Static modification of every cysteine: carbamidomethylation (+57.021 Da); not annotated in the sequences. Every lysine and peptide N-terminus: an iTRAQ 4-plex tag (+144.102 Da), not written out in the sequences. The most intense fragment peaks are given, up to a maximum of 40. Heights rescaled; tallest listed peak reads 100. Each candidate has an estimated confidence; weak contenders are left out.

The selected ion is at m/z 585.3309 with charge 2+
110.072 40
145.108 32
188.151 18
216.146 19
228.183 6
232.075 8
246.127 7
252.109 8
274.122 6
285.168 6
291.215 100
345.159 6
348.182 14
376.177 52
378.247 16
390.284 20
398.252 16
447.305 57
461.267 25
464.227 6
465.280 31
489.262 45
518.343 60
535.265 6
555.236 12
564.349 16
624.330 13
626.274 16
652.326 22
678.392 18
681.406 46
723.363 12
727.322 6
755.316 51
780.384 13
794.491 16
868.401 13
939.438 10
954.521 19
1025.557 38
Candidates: {"ACLYAGVK": "confident"}
Calculated monoisotopic mass: 1168.6518 Da
Error: -3.9 ppm
Bonds covered: 7 of 7
Fragment assignments:
ion	m/z
y(1)+	291.215
y(4)+	518.343
y(3)+	447.305
b(2)+	376.177
y(5)+	681.406
b(3)+	489.262
intact tag	145.108
a(3)+	461.267
b(4)+	652.326
y(2)+	390.284
b(1)+	216.146
y(7)+	954.521
a(1)+	188.151
y(6)+	794.491
a(2)+	348.182
a(4)+	624.330
b(6)+	780.384
b(5)+	723.363
int CL-CO	246.127
int CL	274.122

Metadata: The sample was taken from Mus musculus. For digestion, trypsin was used. For these measurements the instrument was Q Exactive.